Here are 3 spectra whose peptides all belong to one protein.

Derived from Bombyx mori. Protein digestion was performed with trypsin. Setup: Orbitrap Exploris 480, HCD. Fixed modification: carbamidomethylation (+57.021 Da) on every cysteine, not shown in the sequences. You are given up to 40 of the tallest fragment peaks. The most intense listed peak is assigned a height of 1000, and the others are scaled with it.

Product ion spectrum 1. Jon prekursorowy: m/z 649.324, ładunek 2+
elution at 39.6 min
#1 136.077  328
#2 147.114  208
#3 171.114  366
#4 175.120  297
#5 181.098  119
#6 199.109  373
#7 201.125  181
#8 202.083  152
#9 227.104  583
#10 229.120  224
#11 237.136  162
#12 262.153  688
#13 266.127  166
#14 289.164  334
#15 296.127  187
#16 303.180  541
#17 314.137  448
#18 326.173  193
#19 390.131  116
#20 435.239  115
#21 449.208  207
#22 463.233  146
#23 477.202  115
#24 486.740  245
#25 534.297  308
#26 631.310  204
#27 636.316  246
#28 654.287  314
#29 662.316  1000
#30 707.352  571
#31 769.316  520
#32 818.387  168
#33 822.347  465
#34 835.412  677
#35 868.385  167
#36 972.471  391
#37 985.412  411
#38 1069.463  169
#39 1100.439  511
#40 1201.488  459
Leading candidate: PEVHQAFADAGR - 0.99
Interpreted peaks:
y1: 175.12
y3: 303.18
y6: 636.32
y7: 707.35
y8: 835.41
y9: 972.47
y9^2: 486.74
b2: 227.10
b3: 326.17
b4: 463.23
y8-17: 818.39
a2: 199.11
a4: 435.24
int. EV-28: 201.13
int. EV: 229.12
int. VH: 237.14
int. HQ: 266.13

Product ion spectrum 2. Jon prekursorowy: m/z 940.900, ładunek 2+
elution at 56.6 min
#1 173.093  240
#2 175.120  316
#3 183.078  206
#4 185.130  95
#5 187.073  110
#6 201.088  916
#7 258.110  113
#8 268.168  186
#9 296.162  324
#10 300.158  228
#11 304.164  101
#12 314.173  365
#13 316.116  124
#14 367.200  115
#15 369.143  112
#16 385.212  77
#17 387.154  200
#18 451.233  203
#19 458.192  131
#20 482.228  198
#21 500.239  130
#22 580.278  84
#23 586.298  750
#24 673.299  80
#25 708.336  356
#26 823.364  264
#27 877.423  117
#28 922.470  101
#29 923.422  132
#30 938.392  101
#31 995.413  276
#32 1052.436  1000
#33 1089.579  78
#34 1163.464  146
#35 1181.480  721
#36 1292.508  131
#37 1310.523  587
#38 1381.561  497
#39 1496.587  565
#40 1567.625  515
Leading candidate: EAIADAEEGGDDQEFER - 0.99
Interpreted peaks:
y1: 175.12
y2: 304.16
y3: 451.23
y4: 580.28
y5: 708.34
y6: 823.36
y7: 938.39
y8: 995.41
y9: 1052.44
y10: 1181.48
y11: 1310.52
y12: 1381.56
y13: 1496.59
y14: 1567.63
b2: 201.09
b3: 314.17
b4: 385.21
b5: 500.24
y10-18: 1163.46
y11-18: 1292.51
b2-18: 183.08
b3-18: 296.16
b4-18: 367.20
b5-18: 482.23
a2: 173.09
int. AI: 185.13
int. AD: 187.07
int. QE: 258.11
int. IAD: 300.16
int. DAE: 316.12
int. ADAE: 387.15

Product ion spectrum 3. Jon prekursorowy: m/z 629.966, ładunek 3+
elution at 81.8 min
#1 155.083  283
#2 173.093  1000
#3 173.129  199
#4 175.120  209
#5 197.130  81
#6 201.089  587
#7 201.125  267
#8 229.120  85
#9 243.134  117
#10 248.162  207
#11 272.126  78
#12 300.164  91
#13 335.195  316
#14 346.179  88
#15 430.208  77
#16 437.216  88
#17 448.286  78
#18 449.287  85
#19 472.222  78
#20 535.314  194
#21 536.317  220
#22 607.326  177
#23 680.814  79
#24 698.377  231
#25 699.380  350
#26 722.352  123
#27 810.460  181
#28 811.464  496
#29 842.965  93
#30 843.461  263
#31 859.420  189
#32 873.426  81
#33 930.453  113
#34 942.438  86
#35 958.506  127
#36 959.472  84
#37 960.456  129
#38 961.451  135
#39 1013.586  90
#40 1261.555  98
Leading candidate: ADIEVVDSEAHDGIFDR - 0.99
Interpreted peaks:
y1: 175.12
y3: 437.22
y5: 607.33
y6: 722.35
y7: 859.42
y7^2: 430.21
y8: 930.45
y11: 1261.56
y12^2: 680.81

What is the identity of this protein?
Gelsolin-like domain-containing protein (A0A8R1WEF7).

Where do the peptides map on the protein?
PEVHQAFADAGR (2-13), ADIEVVDSEAHDGIFDR (205-221), EAIADAEEGGDDQEFER (232-248).

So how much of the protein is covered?
Of 351 residues, they cover 46 (13%).